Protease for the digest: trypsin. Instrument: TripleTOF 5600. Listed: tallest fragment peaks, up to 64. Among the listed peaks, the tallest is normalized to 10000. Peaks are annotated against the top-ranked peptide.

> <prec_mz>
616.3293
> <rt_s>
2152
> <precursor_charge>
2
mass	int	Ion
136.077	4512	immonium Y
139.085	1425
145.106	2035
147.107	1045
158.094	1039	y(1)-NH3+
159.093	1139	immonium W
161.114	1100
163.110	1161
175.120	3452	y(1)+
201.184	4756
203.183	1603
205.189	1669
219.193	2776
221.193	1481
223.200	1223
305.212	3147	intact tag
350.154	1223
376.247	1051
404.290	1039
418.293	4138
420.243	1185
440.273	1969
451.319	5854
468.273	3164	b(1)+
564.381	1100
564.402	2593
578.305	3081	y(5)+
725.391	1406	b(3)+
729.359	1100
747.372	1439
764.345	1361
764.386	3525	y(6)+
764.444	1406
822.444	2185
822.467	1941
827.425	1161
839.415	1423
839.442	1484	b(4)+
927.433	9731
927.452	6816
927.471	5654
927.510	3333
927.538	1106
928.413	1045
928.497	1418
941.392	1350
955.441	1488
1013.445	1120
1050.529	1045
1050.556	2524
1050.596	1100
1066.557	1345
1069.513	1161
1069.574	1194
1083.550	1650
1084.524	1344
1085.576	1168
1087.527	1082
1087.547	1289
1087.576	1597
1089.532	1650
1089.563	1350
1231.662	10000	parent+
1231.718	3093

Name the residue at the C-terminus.
Arginine, symbol R.

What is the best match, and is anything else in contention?
(+304.21)-YWANFAR [high, 99%]

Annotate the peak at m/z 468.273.
m/z 468.273 is b(1)+: the first residue (Y), charge 1+.

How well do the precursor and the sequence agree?
The deviation from the calculated m/z of 616.3299 is -1.0 ppm.